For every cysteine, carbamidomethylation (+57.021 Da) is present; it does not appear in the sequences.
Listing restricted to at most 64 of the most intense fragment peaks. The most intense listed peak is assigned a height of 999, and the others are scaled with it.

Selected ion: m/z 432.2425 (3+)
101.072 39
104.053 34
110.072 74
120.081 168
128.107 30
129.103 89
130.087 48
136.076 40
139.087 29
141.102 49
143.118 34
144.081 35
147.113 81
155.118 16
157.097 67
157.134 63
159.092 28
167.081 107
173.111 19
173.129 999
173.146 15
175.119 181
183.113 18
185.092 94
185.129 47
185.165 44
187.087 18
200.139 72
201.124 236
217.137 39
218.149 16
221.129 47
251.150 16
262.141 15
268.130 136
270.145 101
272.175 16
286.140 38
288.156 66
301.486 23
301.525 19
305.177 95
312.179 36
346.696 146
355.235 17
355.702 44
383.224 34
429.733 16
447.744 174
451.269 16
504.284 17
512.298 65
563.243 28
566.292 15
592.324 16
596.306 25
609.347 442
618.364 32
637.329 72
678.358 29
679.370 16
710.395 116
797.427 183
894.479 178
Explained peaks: 175.119 = y1 +R; 312.179 = y2 +H; 512.298 = y4 +SL; 609.347 = y5 +P; 305.177 = y5(2+); 710.395 = y6 +T; 355.702 = y6(2+); 797.427 = y7 +S; 894.479 = y8 +P; 447.744 = y8(2+); 504.284 = y9(2+) +L; 201.124 = b2 +SL; 288.156 = b3 +S; 592.324 = y5-NH3; 346.696 = y6-H2O(2+); 183.113 = b2-H2O; 270.145 = b3-H2O; 173.129 = a2; 157.097 = internal PS-CO; 167.081 = internal PS-H2O; 185.092 = internal PS; 251.150 = internal LH; 268.130 = internal PST-H2O; 286.140 = internal PST; 110.072 = immonium H
Likeliest peptide: SLSLPSTPSLHR (near certain, 99%)
Chemical formula: C56H95N17O18 | Theoretical neutral mass: 1293.7041 Da | Mass error: +1.2 ppm | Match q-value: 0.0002 | Taxon: Gallus gallus | Termini: one end was not made by the enzyme

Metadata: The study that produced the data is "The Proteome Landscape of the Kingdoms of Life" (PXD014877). The sample: organism: Gallus gallus; fraction: high-pH fraction 7. Digest: trypsin. Note that the data were acquired on Q Exactive with HCD fragmentation.